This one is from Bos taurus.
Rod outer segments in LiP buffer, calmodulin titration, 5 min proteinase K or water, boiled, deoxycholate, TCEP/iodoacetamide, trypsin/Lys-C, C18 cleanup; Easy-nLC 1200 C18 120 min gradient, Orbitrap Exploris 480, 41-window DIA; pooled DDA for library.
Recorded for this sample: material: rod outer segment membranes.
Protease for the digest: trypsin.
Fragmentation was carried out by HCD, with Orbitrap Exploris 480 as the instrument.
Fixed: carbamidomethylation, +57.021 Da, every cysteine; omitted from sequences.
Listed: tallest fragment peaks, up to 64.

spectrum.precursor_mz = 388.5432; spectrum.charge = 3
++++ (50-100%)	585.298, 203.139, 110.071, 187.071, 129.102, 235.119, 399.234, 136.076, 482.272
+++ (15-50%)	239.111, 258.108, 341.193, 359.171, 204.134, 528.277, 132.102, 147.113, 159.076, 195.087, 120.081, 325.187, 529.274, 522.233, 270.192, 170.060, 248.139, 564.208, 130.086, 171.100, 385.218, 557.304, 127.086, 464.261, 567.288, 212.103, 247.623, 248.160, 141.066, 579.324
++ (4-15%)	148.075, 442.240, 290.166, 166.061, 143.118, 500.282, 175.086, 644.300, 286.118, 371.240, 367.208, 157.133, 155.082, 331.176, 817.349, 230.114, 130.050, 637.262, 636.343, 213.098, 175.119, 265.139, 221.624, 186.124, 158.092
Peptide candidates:
#1 RLEEGPPHTK (99%)
Calculated mass: 1162.6095 Da
Precursor error: -1.5 ppm
Share of listed intensity explained: 39%
Specificity: one end was not made by the enzyme
Residues the ladder does not order: R1-L2
Fragment assignments: 147.11 y1 | 248.16 y2 | 385.22 y3 | 482.27 y4 | 579.32 y5 | 290.17 y5²⁺ | 636.34 y6 | 270.19 b2 | 399.23 b3 | 528.28 b4 | 585.30 b5 | 129.10 y1-H2O | 130.09 y1-NH3 | 367.21 y3-H2O | 464.26 y4-H2O | 127.09 b2-NH3²⁺ | 567.29 b5-H2O | 371.24 a3 | 500.28 a4 | 557.30 a5 | 110.07 Imm-H